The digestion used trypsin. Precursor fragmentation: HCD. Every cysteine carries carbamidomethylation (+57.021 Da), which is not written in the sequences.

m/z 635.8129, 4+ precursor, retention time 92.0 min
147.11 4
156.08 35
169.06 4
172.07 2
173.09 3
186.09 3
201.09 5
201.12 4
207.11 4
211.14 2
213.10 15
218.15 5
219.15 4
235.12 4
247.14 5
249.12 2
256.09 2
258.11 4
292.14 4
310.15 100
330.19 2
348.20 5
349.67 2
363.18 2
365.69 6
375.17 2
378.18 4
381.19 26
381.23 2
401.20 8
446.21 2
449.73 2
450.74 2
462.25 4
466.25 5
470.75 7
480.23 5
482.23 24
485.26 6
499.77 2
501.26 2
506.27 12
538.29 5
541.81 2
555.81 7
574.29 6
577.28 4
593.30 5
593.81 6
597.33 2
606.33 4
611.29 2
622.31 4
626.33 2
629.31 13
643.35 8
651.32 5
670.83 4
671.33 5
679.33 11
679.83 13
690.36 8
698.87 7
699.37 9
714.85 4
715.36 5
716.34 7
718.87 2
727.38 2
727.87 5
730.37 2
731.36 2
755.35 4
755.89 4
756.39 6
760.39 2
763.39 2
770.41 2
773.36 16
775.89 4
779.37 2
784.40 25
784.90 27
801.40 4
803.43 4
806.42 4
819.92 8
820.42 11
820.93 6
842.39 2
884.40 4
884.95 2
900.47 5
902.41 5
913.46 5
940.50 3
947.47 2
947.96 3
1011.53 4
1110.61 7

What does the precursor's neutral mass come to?
That works out to 2539.222 Da: (m/z − 1.00728) × 4.

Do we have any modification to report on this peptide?
Negative.

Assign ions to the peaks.
* 156.08 = y1
* 213.10 = y2
* 310.15 = y3
* 381.19 = y4
* 482.23 = y5
* 629.31 = y6
* 716.34 = y7
* 773.36 = y8
* 902.41 = y9
* 211.14 = b2
* 348.20 = b3
* 462.25 = b4
* 690.36 = b6
* 803.43 = b7
* 940.50 = b8
* 470.75 = b8++
* 1011.53 = b9
* 506.27 = b9++
* 1110.61 = b10
* 555.81 = b10++
* 606.33 = b11++
* 698.87 = b13++
* 466.25 = b13+++
* 727.38 = b14++
* 485.26 = b14+++
* 755.89 = b15++
* 784.40 = b16++
* 819.92 = b17++
* 292.14 = y3-H2O
* 363.18 = y4-H2O
* 611.29 = y6-H2O
* 349.67 = y7-H2O++
* 755.35 = y8-H2O
* 378.18 = y8-H2O++
* 884.40 = y9-H2O
* 330.19 = b3-H2O
* 597.33 = b11-H2O++
* 626.33 = b12-NH3++
* 718.87 = b14-NH3++
* 775.89 = b16-NH3++
* 947.47 = b20-H2O++
* 947.96 = b20-NH3++
* 172.07 = internal-GGG
* 173.09 = internal-TA
* 186.09 = internal-GQ
* 201.09 = internal-AE
* 201.12 = internal-VT
* 235.12 = internal-PH
* 249.12 = internal-FT
* 258.11 = internal-GAE
* 577.28 = internal-PHNID
* 699.37 = b13++ iso1
* 784.90 = b16++ iso1
* 820.42 = b17++ iso1

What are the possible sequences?
LPHNIDLHAVTGQGGGAEGSFTAPGH 0.99

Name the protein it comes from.
Copper-containing nitrite reductase (B9G79_06270, A0A1Z3N6X4, Bdellovibrio bacteriovorus), residues 107 to 132 (shared; other genes: 2).

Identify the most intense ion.
The peak at m/z 310.15 is the ion y3, which here means the last 3 residues (PGH), charge 1+.

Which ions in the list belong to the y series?
y1, y2, y3, y4, y5, y6, y7, y8 and y9.